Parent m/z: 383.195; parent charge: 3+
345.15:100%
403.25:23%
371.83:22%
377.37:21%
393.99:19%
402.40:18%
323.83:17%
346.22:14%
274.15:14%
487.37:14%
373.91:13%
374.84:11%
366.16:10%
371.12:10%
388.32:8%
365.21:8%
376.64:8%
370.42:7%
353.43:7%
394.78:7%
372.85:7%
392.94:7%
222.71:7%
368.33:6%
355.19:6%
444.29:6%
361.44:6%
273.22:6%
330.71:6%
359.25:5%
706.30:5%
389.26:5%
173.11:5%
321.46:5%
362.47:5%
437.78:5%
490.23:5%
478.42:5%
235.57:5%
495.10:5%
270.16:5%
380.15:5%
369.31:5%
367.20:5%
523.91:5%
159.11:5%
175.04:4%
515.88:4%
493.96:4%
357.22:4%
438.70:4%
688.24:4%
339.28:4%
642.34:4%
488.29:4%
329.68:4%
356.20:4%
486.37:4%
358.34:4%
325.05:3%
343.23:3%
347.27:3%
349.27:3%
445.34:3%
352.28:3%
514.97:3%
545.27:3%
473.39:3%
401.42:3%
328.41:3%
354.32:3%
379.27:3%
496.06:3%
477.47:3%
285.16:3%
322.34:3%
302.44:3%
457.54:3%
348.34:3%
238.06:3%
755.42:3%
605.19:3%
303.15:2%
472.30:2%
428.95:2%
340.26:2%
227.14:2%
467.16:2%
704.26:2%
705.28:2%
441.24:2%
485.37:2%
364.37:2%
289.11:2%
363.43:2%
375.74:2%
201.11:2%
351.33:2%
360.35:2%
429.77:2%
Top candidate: LC[Carbamidomethyl]ASLEEAVR
Estimated confidence: 0.65
Other contenders: other, 0.35
Precursor neutral mass: 1146.563 Da
Annotation:
y2 or b2	274.15
y3 or b3	345.15
p-H2O^3	377.37
y7^2 or b7^2	402.40
b9^2	487.37
b5	545.27

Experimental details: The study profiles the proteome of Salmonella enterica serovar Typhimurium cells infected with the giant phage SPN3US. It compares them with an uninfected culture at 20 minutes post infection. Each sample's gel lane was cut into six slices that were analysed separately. For digestion, trypsin was used. Instrument: LTQ Orbitrap Velos. Fragment tolerance: 0.5 m/z.